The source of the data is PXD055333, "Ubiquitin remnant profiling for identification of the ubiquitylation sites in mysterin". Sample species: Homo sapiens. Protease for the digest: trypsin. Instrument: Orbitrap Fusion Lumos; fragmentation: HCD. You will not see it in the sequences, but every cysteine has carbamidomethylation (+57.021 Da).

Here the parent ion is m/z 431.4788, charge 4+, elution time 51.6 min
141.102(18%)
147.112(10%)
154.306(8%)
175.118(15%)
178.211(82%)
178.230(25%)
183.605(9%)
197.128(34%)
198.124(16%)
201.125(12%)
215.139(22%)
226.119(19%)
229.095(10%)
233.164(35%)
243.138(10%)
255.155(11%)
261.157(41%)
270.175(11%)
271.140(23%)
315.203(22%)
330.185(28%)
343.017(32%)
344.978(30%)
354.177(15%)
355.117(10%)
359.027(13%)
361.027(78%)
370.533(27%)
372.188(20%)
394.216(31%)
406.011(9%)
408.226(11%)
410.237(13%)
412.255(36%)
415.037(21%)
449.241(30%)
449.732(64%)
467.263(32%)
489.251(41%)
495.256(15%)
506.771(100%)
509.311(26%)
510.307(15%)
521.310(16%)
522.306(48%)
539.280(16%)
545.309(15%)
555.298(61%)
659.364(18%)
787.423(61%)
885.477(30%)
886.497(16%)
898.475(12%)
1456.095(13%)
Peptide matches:
* ELK[GG]EPPQGAHFLSR (99%)
Formula: C76H119N23O23; Calculated monoisotopic mass: 1721.8849 Da; Precursor error: +0.7 ppm; Explained intensity: 39%; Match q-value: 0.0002; Protein match: Dihydrofolate reductase (DHFR, P00374); Residues: 79-92; Precursor neutral mass: 1721.886 Da
Matched peaks: 175.118 y1; 215.139 a2; 243.138 b2; 330.185 y5(2+); 354.177 int. PQGA; 370.533 y10(3+); 394.216 y7(2+); 449.241 y8-H2O(2+); 449.732 y8-NH3(2+); 467.263 b3-H2O; 506.771 y9(2+); 522.306 y4; 555.298 y10(2+); 659.364 y5; 787.423 y7